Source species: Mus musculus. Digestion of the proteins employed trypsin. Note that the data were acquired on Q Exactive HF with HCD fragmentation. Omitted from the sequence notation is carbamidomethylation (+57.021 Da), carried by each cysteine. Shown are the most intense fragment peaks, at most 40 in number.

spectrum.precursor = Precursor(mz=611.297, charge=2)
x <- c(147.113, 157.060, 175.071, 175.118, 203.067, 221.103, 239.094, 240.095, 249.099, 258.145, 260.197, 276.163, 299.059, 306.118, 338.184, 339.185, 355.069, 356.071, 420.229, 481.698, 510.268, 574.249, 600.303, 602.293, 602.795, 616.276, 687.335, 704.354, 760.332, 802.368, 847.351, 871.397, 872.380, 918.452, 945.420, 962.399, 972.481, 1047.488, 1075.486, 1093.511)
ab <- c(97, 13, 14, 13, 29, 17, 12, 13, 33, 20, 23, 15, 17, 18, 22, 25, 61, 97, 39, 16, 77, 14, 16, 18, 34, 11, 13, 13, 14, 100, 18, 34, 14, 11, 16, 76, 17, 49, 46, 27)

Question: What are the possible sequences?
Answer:
  SDTNRLDCLK - 99%

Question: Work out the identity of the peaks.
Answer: {"b7": 802.368, "y1": 147.113, "y8²⁺": 510.268, "b8": 962.399, "a9": 1047.488, "b9": 1075.486, "y3": 420.229, "b2": 203.067, "y2": 260.197, "prec-H2O²⁺": 602.293, "b8²⁺": 481.698, "a2": 175.071, "b6": 687.335}

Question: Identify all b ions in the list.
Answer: b2, b6, b7, b8 and b9.